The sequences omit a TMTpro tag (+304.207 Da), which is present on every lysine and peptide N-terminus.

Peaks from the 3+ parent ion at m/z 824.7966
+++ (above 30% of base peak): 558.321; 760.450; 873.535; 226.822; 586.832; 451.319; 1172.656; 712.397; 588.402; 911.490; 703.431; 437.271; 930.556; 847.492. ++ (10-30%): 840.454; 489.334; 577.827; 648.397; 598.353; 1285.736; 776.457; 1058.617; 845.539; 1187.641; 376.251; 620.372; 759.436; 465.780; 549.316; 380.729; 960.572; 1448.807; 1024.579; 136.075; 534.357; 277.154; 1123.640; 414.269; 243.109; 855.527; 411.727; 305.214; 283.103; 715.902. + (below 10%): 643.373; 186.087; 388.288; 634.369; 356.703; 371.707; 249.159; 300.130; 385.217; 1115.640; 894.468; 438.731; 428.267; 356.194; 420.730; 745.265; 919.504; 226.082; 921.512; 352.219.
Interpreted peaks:
451.319	y(1)
598.353	y(2)
712.397	y(3)
356.703	y(3)++
840.454	y(4)
420.730	y(4)++
911.490	y(5)
1024.579	y(6)
1187.641	y(7)
376.251	b(1)
489.334	b(2)
588.402	b(3)
703.431	b(4)
760.450	b(5)
873.535	b(6)
930.556	b(7)
1058.617	b(8)
1115.640	b(9)
1172.656	b(10)
1285.736	b(11)
1448.807	b(12)
534.357	y(2)-CH4SO
648.397	y(3)-CH4SO
776.457	y(4)-CH4SO
847.492	y(5)-CH4SO
894.468	y(5)-NH3
960.572	y(6)-CH4SO
1123.640	y(7)-CH4SO
855.527	b(6)-H2O
845.539	a(6)
186.087	int. GQ
243.109	int. QN
249.159	int. IY-CO
277.154	int. IY
300.130	int. GQGG
356.194	int. GIGQ
136.075	imm. Y
305.214	tag ion
Candidate: ALVDGIGQGGIYLAQNM(+15.99)K
Posterior probability: 99%
Molecular formula: C97[13C]14H184N24[15N]4O32S; Calculated monoisotopic mass: 2471.3703 Da; Precursor mass error: -1.0 ppm; Intensity explained: 65%; From protein: MaoC family protein (maoC, Q6MPS9); Precursor neutral mass: 2471.368 Da

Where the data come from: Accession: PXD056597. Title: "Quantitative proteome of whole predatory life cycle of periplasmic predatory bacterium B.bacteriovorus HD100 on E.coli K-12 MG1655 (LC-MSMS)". The specimen is from Bdellovibrio bacteriovorus HD100. Sample details: strain: HD100 and K-12 MG1655; material: cell pellet; genotype: wild type; medium: Ca/HEPES buffer. Digestion was done with trypsin. These spectra were measured on Orbitrap Fusion Lumos.